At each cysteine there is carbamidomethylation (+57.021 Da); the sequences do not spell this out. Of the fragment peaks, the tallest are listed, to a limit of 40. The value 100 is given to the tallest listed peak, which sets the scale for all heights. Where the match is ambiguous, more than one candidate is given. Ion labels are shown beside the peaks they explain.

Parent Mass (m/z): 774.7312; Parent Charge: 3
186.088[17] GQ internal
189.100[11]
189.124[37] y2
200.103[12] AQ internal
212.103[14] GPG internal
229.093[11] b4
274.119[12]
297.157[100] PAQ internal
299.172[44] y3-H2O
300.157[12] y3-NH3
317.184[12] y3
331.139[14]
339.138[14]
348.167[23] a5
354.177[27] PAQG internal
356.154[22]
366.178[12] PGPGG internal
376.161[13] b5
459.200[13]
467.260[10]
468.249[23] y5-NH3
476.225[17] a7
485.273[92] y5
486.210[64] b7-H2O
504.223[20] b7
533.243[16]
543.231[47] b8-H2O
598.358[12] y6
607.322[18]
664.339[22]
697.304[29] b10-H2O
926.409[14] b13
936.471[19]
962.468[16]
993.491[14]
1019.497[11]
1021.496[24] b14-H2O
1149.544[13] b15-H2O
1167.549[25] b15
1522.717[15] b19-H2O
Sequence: GGGGFGAGPGPGGLQSGQTIALPAQGL
Conf.: good, 90%
Modified residues: none | Molecular formula: C101H160N30O33 | Monoisotopic mass: 2321.1764 Da | Error: -2.0 ppm | Explained intensity: 77% | Bond coverage: 9 of 26 | Protein: Transcriptional regulator protein Pur-beta (PURB, Q96QR8) | Taxon: Homo sapiens | Observed mass: 2321.172 Da | Order not shown by the fragments: G6-A7, G8-G13, L14-Q15, S16-A21, P23-A24, G26-L27

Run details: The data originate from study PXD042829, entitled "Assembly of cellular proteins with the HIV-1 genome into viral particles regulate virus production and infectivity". Material from Homo sapiens was analysed. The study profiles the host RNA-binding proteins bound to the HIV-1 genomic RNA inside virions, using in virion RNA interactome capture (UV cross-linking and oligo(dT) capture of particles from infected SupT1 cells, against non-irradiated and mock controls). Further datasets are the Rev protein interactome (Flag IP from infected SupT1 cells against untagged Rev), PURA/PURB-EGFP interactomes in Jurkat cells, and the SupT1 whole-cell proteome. Recorded for this sample: strain: Jurkat Flp-In T-REx; material: GFP-trap immunoprecipitate from cell lysate. The proteins were cleaved with trypsin. Mass spectrometer: Q Exactive. Fragments with a clear isotope pattern were recalculated as singly charged ions.